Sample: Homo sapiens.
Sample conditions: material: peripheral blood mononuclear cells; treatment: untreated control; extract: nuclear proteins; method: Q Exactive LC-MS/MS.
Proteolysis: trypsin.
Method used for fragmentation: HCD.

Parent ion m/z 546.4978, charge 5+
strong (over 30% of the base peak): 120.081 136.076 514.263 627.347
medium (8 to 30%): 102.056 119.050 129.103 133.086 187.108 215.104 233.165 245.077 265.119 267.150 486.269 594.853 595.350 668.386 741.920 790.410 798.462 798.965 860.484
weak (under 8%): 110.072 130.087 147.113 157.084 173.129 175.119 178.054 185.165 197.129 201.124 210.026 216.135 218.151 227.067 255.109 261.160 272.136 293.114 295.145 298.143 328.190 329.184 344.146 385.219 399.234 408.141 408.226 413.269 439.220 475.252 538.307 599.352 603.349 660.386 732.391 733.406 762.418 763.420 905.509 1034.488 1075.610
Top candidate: DRLEIYEDVLFFLSKKEKEQAK
Certainty: secure, 99%
Modified residues: none; Calculated mass: 2727.4483 Da; Share of listed intensity explained: 89%; Bond coverage: 18 of 21; Protein's organism: Homo sapiens; Measured neutral mass: 2727.453 Da
Assigned peaks:
  102.06 Imm-E
  120.08 Imm-F
  129.10 y1-18
  130.09 y1-17
  136.08 Imm-Y
  147.11 y1
  187.11 internal DV-28
  201.12 y2-17
  215.10 internal DV
  216.14 internal SK
  218.15 y2
  227.07 internal ED-18
  233.17 internal LF-28
  245.08 internal ED
  255.11 b2-17
  261.16 internal LF
  265.12 internal YE-28
  267.15 internal FF-28
  272.14 b2
  293.11 internal YE
  295.15 internal FF
  328.19 internal DVL
  329.18 y3-17
  344.15 internal EDV
  385.22 b3
  399.23 internal RLE
  408.14 internal YED
  408.23 internal LFF
  475.25 y4
  486.27 a4
  514.26 b4
  538.31 y9^2
  594.85 y10^2
  595.35 y10^2 isotope
  599.35 a5
  603.35 y5
  627.35 b5
  668.39 y11^2
  732.39 y6
  733.41 y12-17^2
  741.92 y12^2
  762.42 a6
  790.41 b6
  798.46 y13^2
  798.97 y13^2 isotope
  860.48 y7
  905.51 y15^2
  1034.49 b8
  1075.61 y9